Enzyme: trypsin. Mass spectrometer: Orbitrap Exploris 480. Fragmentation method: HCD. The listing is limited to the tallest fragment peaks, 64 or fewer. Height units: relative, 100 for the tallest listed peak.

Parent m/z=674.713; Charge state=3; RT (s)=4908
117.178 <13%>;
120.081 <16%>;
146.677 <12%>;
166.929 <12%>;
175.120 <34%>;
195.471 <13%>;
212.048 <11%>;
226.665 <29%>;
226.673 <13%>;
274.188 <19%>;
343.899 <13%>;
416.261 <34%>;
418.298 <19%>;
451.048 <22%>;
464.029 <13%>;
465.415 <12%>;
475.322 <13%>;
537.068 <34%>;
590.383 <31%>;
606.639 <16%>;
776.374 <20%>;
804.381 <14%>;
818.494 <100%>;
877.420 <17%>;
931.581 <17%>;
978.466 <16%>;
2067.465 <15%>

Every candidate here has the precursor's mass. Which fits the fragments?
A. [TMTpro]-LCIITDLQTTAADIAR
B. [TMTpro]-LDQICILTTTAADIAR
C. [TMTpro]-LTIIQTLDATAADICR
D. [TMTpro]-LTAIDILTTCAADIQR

Answer: D

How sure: 0.99
Assignments: 818.49 b5, 416.26 y3, 175.12 y1, 590.38 b3, 776.37 y7, 418.30 b1, 877.42 y8, 931.58 b6, 978.47 y9